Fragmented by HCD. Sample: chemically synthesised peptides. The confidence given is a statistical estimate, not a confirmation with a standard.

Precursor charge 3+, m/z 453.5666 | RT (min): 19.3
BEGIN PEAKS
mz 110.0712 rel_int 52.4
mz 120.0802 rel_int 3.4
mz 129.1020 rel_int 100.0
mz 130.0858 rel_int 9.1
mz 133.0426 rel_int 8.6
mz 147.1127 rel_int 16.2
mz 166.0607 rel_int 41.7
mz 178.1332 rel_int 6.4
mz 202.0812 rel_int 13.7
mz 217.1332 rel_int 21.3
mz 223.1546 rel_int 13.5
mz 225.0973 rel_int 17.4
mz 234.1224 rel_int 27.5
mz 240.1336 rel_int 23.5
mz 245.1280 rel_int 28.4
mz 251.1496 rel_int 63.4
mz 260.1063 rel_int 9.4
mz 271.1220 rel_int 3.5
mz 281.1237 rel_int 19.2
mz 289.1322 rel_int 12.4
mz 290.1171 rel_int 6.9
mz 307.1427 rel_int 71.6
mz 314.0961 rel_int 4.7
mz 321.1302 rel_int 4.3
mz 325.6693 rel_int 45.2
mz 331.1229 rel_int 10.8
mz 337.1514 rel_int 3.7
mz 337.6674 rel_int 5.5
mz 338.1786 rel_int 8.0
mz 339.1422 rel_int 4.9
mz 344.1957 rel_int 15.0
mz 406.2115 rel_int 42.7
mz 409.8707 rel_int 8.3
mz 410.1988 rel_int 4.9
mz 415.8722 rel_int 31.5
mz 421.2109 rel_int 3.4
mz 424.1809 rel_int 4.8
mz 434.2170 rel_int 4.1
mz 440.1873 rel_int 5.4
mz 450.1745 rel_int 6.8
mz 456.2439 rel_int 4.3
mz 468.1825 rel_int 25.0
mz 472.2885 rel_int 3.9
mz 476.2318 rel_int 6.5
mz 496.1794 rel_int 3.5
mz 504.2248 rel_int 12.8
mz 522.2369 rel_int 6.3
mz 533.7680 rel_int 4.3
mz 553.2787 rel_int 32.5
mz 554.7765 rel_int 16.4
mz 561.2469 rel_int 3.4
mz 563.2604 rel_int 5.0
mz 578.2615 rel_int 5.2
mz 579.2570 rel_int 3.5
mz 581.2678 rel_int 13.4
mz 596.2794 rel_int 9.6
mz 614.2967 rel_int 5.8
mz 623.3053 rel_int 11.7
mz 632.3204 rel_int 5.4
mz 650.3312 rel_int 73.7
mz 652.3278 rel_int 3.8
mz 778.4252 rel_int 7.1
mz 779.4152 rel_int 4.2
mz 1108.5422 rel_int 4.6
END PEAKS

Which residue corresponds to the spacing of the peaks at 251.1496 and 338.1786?
The spacing of 87.0290 matches serine (S), whose residue mass is 87.0320.

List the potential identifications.
IHSNEKPFVC(cam)K, 0.99

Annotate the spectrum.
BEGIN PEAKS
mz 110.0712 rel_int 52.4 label imm(H)
mz 120.0802 rel_int 3.4 label imm(F)
mz 129.1020 rel_int 100.0 label y1-H2O
mz 130.0858 rel_int 9.1 label y1-NH3
mz 133.0426 rel_int 8.6 label imm(C(cam))
mz 147.1127 rel_int 16.2 label y1
mz 166.0607 rel_int 41.7 label none
mz 178.1332 rel_int 6.4 label none
mz 202.0812 rel_int 13.7 label internal SN
mz 217.1332 rel_int 21.3 label internal PF-CO
mz 223.1546 rel_int 13.5 label a2
mz 225.0973 rel_int 17.4 label internal HS
mz 234.1224 rel_int 27.5 label none
mz 240.1336 rel_int 23.5 label none
mz 245.1280 rel_int 28.4 label internal PF
mz 251.1496 rel_int 63.4 label b2
mz 260.1063 rel_int 9.4 label internal VC(cam)
mz 271.1220 rel_int 3.5 label none
mz 281.1237 rel_int 19.2 label none
mz 289.1322 rel_int 12.4 label y2-H2O
mz 290.1171 rel_int 6.9 label y2-NH3
mz 307.1427 rel_int 71.6 label y2
mz 314.0961 rel_int 4.7 label none
mz 321.1302 rel_int 4.3 label internal HSN-H2O
mz 325.6693 rel_int 45.2 label y5 2+
mz 331.1229 rel_int 10.8 label internal SNE
mz 337.1514 rel_int 3.7 label none
mz 337.6674 rel_int 5.5 label none
mz 338.1786 rel_int 8.0 label b3
mz 339.1422 rel_int 4.9 label internal HSN
mz 344.1957 rel_int 15.0 label internal PFV
mz 406.2115 rel_int 42.7 label y3
mz 409.8707 rel_int 8.3 label none
mz 410.1988 rel_int 4.9 label none
mz 415.8722 rel_int 31.5 label y10 3+
mz 421.2109 rel_int 3.4 label none
mz 424.1809 rel_int 4.8 label none
mz 434.2170 rel_int 4.1 label b4-H2O
mz 440.1873 rel_int 5.4 label none
mz 450.1745 rel_int 6.8 label none
mz 456.2439 rel_int 4.3 label none
mz 468.1825 rel_int 25.0 label internal HSNE
mz 472.2885 rel_int 3.9 label internal KPFV
mz 476.2318 rel_int 6.5 label none
mz 496.1794 rel_int 3.5 label none
mz 504.2248 rel_int 12.8 label internal PFVC(cam)
mz 522.2369 rel_int 6.3 label none
mz 533.7680 rel_int 4.3 label none
mz 553.2787 rel_int 32.5 label y4
mz 554.7765 rel_int 16.4 label y9 2+
mz 561.2469 rel_int 3.4 label none
mz 563.2604 rel_int 5.0 label b5-H2O
mz 578.2615 rel_int 5.2 label none
mz 579.2570 rel_int 3.5 label none
mz 581.2678 rel_int 13.4 label b5
mz 596.2794 rel_int 9.6 label none
mz 614.2967 rel_int 5.8 label y10-H2O 2+
mz 623.3053 rel_int 11.7 label y10 2+
mz 632.3204 rel_int 5.4 label none
mz 650.3312 rel_int 73.7 label y5
mz 652.3278 rel_int 3.8 label none
mz 778.4252 rel_int 7.1 label y6
mz 779.4152 rel_int 4.2 label none
mz 1108.5422 rel_int 4.6 label y9
END PEAKS